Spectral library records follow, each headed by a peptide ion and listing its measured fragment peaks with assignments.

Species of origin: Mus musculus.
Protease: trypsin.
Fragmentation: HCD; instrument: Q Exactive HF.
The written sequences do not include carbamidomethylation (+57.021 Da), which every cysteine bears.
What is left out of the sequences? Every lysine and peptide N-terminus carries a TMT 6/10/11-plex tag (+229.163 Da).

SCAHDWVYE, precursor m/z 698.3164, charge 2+
132.081 (7)
136.076 (45) <Y immonium>
148.060 (6) <y(1)>
159.092 (68) <W immonium>
176.160 (4)
181.109 (5)
230.170 (33) <whole tag>
235.144 (7)
241.097 (5)
241.134 (5)
248.181 (40)
253.093 (22) <int. HD>
258.160 (8)
274.118 (13) <int. DW-CO>
284.103 (4)
301.429 (8)
302.113 (11) <int. DW>
311.124 (12) <y(2)>
317.202 (8) <b(1)>
324.130 (4) <int. AHD>
329.170 (49)
343.168 (32) <b(4)++>
359.747 (4)
364.689 (16)
376.276 (12)
400.681 (100) <b(5)++>
429.192 (5)
449.237 (9) <a(2)>
477.233 (37) <b(2)>
479.724 (7)
493.721 (6) <b(6)++>
520.275 (40) <a(3)>
548.270 (91) <b(3)>
649.392 (4)
657.335 (12) <a(4)>
685.329 (17) <b(4)>
702.355 (5)
728.370 (4)
800.356 (53) <b(5)>
857.380 (6)
Probability correct: 0.99

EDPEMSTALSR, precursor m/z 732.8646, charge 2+
120.081 (6)
124.383 (4)
143.090 (3)
158.093 (14) <y(1)-NH3>
171.076 (4)
173.150 (4)
175.119 (42) <y(1)>
186.153 (4)
188.160 (4)
201.070 (4)
227.103 (16) <int. PE>
230.171 (65) <whole tag>
230.177 (6)
245.125 (7) <y(2)-NH3>
248.181 (35)
262.151 (5) <y(2)>
301.423 (28)
331.218 (20) <a(1)>
358.143 (11) <int. PEM>
359.213 (23) <b(1)>
376.239 (4)
376.276 (5)
402.255 (19)
414.323 (4)
427.166 (4)
446.273 (5) <y(4)>
474.240 (98) <b(2)>
547.318 (5) <y(5)>
634.352 (5) <y(6)>
700.335 (44) <b(4)>
724.886 (7)
765.392 (7) <y(7)>
803.379 (4) <a(5)>
831.375 (5) <b(5)>
947.460 (4)
991.489 (100) <y(9)>
1001.445 (5) <b(7)-H2O>
1020.458 (4)
1062.499 (6) <a(8)>
1090.496 (6) <b(8)>
Probability correct: 0.99

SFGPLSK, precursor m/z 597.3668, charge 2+
120.081 (5) <F immonium>
173.150 (5)
175.119 (5)
176.160 (7)
186.153 (7)
188.160 (11)
229.167 (4)
230.170 (100) <whole tag>
230.176 (9)
248.181 (23)
273.212 (15)
287.192 (5)
289.207 (13) <a(1)>
301.207 (14)
301.424 (8)
315.186 (5)
317.202 (25) <b(1)>
343.254 (4)
376.275 (24) <y(1)>
386.260 (5)
386.296 (6)
414.291 (7)
436.276 (9) <a(2)>
463.307 (16) <y(2)>
464.271 (13) <b(2)>
485.328 (7)
521.292 (12) <b(3)>
584.397 (7)
673.445 (15) <y(4)>
703.433 (8) <a(5)>
730.467 (13) <y(5)>
731.430 (5) <b(5)>
811.525 (6)
818.462 (4) <b(6)>
836.472 (4)
877.536 (10) <y(6)>
964.566 (4)
1035.605 (10)
1036.604 (11)
1038.612 (9)
Probability correct: 0.99

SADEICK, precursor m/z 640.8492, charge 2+
134.993 (2)
173.150 (6)
175.119 (5)
175.156 (4)
176.160 (6)
186.153 (6)
188.160 (11)
221.096 (2)
230.170 (100) <whole tag>
230.176 (7)
245.077 (2) <int. DE>
248.181 (30)
248.187 (3)
273.212 (2)
289.207 (8) <a(1)>
301.427 (9)
317.202 (14) <b(1)>
350.194 (2)
360.244 (6) <a(2)>
376.275 (14) <y(1)>
382.167 (2)
388.238 (8) <b(2)>
431.281 (4)
503.266 (41) <b(3)>
536.306 (24) <y(2)>
604.314 (12) <a(4)>
632.309 (33) <b(4)>
649.392 (9) <y(3)>
717.397 (4) <a(5)>
745.393 (12) <b(5)>
760.424 (2) <y(4)-H2O>
778.432 (12) <y(4)>
877.428 (2) <a(6)>
893.460 (5) <y(5)>
905.423 (4) <b(6)>
923.432 (6)
964.497 (6) <y(6)>
1051.527 (5)
1122.566 (13)
1125.574 (11)
Probability correct: 0.99

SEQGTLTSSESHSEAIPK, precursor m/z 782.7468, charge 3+
179.093 (4)
197.103 (6) <int. SH-CO>
199.071 (2) <int. SE-H2O>
207.088 (3) <int. SH-H2O>
213.955 (3)
217.082 (5) <int. SE>
225.098 (13) <int. SH>
230.170 (26) <whole tag>
288.119 (5) <int. SEA>
315.203 (2)
316.198 (2)
317.202 (5) <b(1)>
376.275 (14) <y(1)>
418.250 (3) <a(2)>
425.178 (3) <int. HSEA>
446.245 (7) <b(2)>
473.329 (100) <y(2)>
473.756 (2)
512.210 (2)
574.303 (7) <b(3)>
586.413 (6) <y(3)>
631.325 (6) <b(4)>
657.450 (5) <y(4)>
688.346 (3)
704.378 (4) <a(5)>
714.362 (5) <b(5)-H2O>
732.373 (14) <b(5)>
772.367 (3)
786.492 (4) <y(5)>
817.462 (3) <a(6)>
845.456 (11) <b(6)>
873.525 (6) <y(6)>
946.504 (6) <b(7)>
1033.536 (3) <b(8)>
1102.557 (3) <b(9)-H2O>
1120.568 (3) <b(9)>
1249.611 (6) <b(10)>
1318.631 (4) <b(11)-H2O>
1336.643 (6) <b(11)>
1337.645 (6) <b(11) isotope>
Probability correct: 0.99